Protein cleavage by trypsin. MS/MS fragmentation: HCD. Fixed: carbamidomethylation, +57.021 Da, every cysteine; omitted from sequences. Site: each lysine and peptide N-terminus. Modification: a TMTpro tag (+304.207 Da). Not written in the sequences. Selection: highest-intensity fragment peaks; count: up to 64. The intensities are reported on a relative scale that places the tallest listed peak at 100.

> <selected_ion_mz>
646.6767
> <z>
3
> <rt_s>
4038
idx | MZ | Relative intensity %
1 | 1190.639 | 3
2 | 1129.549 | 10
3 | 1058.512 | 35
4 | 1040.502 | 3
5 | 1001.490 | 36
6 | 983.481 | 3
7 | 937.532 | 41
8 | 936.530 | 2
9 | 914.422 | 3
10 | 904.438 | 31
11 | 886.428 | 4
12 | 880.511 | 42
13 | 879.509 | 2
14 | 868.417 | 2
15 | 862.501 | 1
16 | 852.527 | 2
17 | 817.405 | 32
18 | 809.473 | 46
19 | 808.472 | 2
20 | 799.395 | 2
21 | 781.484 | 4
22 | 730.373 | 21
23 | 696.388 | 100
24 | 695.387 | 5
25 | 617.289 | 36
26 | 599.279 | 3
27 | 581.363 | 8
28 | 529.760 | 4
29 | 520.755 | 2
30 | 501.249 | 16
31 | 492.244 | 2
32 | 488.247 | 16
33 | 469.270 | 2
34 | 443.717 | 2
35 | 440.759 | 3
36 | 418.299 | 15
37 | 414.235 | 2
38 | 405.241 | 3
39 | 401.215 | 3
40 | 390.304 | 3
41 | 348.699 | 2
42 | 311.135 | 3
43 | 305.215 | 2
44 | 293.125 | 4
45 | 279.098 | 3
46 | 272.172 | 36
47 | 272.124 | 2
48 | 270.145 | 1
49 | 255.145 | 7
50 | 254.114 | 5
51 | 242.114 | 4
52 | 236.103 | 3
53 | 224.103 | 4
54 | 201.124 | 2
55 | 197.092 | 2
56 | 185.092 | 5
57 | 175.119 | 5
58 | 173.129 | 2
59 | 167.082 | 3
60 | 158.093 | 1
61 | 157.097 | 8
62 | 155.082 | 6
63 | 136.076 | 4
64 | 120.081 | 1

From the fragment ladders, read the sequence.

Converting the precursor at m/z 646.6767 (3+) to neutral mass gives 1937.008 Da.

Start at 19.018 (water plus a proton) and follow the y series from the C-terminus:
y1 175.119: +156.101 = R
y2 272.172: +97.053 = P
y3 401.215: +129.043 = E
y4 488.247: +87.032 = S
y5 617.289: +129.042 = E
y6 730.373: +113.084 = L/I
y7 817.405: +87.032 = S
y8 904.438: +87.033 = S
y9 1001.490: +97.052 = P
y10 1058.512: +57.022 = G
y11 1129.549: +71.037 = A
Gap from the last y ion to MH+: 808.47 = an unread stretch

b ladder, read from the N-terminal end, beginning with a proton (1.007):
b1 418.299: +417.292 = L/I with the terminal +304.21
b2 581.363: +163.064 = Y
b3 696.388: +115.025 = D
b4 809.473: +113.085 = L/I
b5 880.511: +71.038 = A
b6 937.532: +57.021 = G

Peptide matched to the spectrum: LYDLAGPSSIESEPR, computed mass 1937.007 Da. The ladders do not distinguish L from I.

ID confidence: 99%
Identified fragments: immonium Y = 136.076; internal GP = 155.082; internal PS-CO = 157.097; y1-NH3 = 158.093; internal PS-H2O = 167.082; internal SI-CO = 173.129; y1 = 175.119; internal PS = 185.092; internal SI = 201.124; internal GPS-H2O = 224.103; internal GPS = 242.114; internal PSS-H2O = 254.114; y2-NH3 = 255.145; internal PSS = 272.124; y2 = 272.172; internal YD = 279.098; tag ion = 305.215; a1 = 390.304; y3 = 401.215; b1 = 418.299; y8-H2O^2 = 443.717; y4 = 488.247; y9-H2O^2 = 492.244; y9^2 = 501.249; y10-H2O^2 = 520.755; y10^2 = 529.760; b2 = 581.363; y5-H2O = 599.279; y5 = 617.289; b3 = 696.388; y6 = 730.373; a4 = 781.484; y7-H2O = 799.395; b4 = 809.473; y7 = 817.405; b5-H2O = 862.501; b5 = 880.511; y8-H2O = 886.428; y8 = 904.438; b6 = 937.532; y9-H2O = 983.481; y9 = 1001.490; y10-H2O = 1040.502; y10 = 1058.512; y11 = 1129.549; b9-H2O = 1190.639